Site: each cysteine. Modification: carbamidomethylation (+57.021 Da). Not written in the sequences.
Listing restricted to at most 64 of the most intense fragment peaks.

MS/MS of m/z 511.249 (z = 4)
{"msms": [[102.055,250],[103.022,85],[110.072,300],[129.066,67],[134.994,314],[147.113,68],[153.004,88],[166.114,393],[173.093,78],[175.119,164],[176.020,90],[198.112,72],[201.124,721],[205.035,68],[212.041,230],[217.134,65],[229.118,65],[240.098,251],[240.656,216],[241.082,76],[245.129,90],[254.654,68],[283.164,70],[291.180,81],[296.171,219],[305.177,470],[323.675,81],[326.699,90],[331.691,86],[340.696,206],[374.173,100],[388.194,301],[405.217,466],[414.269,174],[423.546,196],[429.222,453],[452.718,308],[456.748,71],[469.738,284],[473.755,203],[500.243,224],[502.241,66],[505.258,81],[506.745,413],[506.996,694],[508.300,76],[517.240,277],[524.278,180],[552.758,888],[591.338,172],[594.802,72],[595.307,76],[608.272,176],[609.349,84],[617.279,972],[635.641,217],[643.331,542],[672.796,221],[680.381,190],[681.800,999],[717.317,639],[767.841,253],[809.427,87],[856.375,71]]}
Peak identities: 681.80 (y10^2), 617.28 (y9^2), 552.76 (y8^2), 507.00 (p-NH3^4), 717.32 (y11^2), 305.18 (b5^2), 405.22 (b7^2), 506.75 (p-H2O^4), 166.11 (y2^2), 452.72 (y6^2), 388.19 (y5^2), 110.07 (imm. H), 469.74 (b8^2), 517.24 (y7^2), 767.84 (y12^2), 102.06 (imm. E), 672.80 (y10-H2O^2), 296.17 (b5-H2O^2), 635.64 (y15^3), 340.70 (b6^2), 680.38 (b6), 608.27 (y9-H2O^2), 591.34 (b5-H2O), 175.12 (y1), 809.43 (b7), 331.69 (b6-H2O^2), 609.35 (b5), 323.68 (y4^2), 505.26 (b9^2), 173.09 (int(TA)), 508.30 (b4), 198.11 (b3^2), 856.38 (b14^2), 254.65 (b4^2)
Interpretation: HRTLTAEEAEEEWERR (0.99)
Modifications: none | Calculated mass: 2040.9613 Da | From protein: General transcription factor IIF subunit 1 (GTF2F1, P35269) | Taxon: Homo sapiens | Observed mass: 2040.967 Da | Order taken from the database: R2-T3, W13-E14

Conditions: The origin of the sample is Homo sapiens. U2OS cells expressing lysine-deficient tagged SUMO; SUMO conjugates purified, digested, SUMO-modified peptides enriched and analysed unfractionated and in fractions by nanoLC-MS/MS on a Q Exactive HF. Sample details: strain: U2OS; material: cells; method: Q Exactive HF; fraction: F1. Protease: trypsin. Peptide fragmentation: HCD.